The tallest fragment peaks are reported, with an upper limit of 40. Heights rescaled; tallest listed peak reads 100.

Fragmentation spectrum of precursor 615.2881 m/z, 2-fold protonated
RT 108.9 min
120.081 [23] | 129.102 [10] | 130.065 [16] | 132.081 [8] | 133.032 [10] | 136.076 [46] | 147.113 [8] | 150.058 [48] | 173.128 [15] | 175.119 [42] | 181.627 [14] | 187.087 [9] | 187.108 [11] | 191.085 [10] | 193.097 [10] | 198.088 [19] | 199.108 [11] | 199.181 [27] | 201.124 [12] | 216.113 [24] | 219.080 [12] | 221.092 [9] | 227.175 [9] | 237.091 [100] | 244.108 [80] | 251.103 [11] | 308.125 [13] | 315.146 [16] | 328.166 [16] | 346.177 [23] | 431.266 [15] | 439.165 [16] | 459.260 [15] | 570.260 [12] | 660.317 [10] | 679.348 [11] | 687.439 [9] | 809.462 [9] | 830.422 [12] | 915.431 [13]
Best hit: GWAPTFIGYSM 0.99
PTMs: none
Chemical formula: C59H80N12O15S
Precursor mass error: +2.4 ppm
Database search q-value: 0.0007
Observed mass: 1228.562 Da
Identified fragments: 150.058 is y1, 237.091 is y2, 570.260 is y5, 915.431 is y8, 244.108 is b2, 315.146 is b3, 660.317 is b6, 830.422 is b8, 219.080 is y2-H2O, 439.165 is y4-H2O, 216.113 is a2, 193.097 is GY-CO internal, 199.108 is PT internal, 221.092 is GY internal, 251.103 is YS internal, 308.125 is GYS internal, 328.166 is PTF-H2O internal, 346.177 is PTF internal, 459.260 is PTFI internal, 679.348 is PTFIGY internal, 120.081 is immonium F, 136.076 is immonium Y

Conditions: Sampled organism(s): Cricetulus griseus. Recorded for this sample: strain: CHO-K1GS (non-antibody producing); material: cell pellet; medium: CD FortiCHO with 4 mM L-glutamine; treatment: cycloheximide before harvest; dose: 100 µg/ml for 5 min; time: 96 h (exponential phase). The peptides result from digestion with trypsin. Spectra were acquired by HCD fragmentation; the instrument was Orbitrap Eclipse.